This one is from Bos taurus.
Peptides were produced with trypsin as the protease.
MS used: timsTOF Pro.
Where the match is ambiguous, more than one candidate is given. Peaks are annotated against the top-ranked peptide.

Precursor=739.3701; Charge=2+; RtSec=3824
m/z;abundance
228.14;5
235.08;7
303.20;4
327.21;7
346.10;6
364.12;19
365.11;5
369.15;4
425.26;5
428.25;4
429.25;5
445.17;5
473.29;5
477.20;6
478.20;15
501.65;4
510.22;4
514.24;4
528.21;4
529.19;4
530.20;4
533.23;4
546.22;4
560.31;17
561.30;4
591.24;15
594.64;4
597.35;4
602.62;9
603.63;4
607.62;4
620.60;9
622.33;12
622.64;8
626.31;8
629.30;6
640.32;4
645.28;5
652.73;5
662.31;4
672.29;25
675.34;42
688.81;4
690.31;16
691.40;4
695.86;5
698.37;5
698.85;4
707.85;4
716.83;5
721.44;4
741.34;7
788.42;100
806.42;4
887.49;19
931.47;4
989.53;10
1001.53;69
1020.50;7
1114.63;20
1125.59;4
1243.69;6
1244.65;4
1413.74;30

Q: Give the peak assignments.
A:
473.29  y4+
560.31  y5+
675.34  y6+
788.42  y7+
887.49  y8+
1001.53  y9+
1114.63  y10+
622.33  y11++
695.86  y12++
235.08  b2+
364.12  b3+
477.20  b4+
591.24  b5+
690.31  b6+
346.10  b3-H2O+
662.31  a6+
228.14  LN internal

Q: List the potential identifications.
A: SM[Oxidation]ELNVLDSLNAR (confidence 0.99)

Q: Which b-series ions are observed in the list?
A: b2, b3, b4, b5 and b6.

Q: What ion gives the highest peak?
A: Ion y7+ is the peak at m/z 788.42: the last 7 residues (LDSLNAR), charge 1+.

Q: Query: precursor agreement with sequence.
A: The expected m/z is 739.3694, making the error +0.9 ppm.

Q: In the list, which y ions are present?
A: y4, y5, y6, y7, y8, y9, y10, y11 and y12.